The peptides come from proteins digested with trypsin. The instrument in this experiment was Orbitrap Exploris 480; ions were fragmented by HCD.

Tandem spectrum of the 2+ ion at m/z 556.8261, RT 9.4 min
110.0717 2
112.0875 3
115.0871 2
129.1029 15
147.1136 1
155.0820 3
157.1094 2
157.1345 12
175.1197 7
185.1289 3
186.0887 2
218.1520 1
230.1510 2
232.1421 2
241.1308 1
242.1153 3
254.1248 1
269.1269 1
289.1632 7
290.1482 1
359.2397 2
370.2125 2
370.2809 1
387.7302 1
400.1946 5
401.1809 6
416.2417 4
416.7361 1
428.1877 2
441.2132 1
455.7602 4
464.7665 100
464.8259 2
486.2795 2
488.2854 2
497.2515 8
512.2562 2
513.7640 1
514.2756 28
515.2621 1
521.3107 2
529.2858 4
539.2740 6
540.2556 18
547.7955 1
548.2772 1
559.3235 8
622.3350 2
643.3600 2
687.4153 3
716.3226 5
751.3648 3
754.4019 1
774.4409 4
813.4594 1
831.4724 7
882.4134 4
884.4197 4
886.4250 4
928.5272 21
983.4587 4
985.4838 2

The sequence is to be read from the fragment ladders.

At charge 2+, a precursor m/z of 556.8261 gives a neutral mass of 1111.638 Da.

The y ladder begins at 19.018 (water plus a proton) and is read from the C-terminus:
y1 175.1197: +156.1019 = R
y3 359.2397: +184.1200 = possibly A + L/I (order not shown)
y4 488.2854: +129.0457 = E
y5 559.3235: +71.0381 = A
y6 687.4153: +128.0918 = K
y7 774.4409: +87.0256 = S
y8 831.4724: +57.0315 = G
y9 928.5272: +97.0548 = P
Gap between the last y ion and the whole peptide (MH+): 184.12 = possibly A + L/I (order not shown)

Beginning at a proton (1.007), read the b ions from the N-terminus:
b2 185.1289: +184.1216 = possibly A + L/I (order not shown)
b? 754.4019: +569.2730 = a gap of unknown composition
(MH+ - H2O) less the final b ion: 340.23 = a gap of unknown composition

Partial sequence: <184.1216>PGSKAE<184.1200>R.

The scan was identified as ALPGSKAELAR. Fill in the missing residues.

The gap of 184.1216 is AL, calculated 184.121.
The gap of 184.1200 is LA, calculated 184.121.
Total: 1111.635 Da calculated, 1111.638 Da from the precursor.

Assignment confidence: secure
Peaks accounted for:
y9++: 464.7665
y9: 928.5272
a2: 157.1345
y5: 559.3235
y8: 831.4724
y1: 175.1197
y8++: 416.2417
y7: 774.4409
y9-H2O++: 455.7602
b2: 185.1289
y6: 687.4153
internal PG: 155.0820
imm R-NH3: 112.0875
internal PGS: 242.1153
y4: 488.2854
y10++: 521.3107
internal PGSK: 370.2125
y1-H2O: 157.1094
y3: 359.2397
y7++: 387.7302
y8-H2O: 813.4594
b8: 754.4019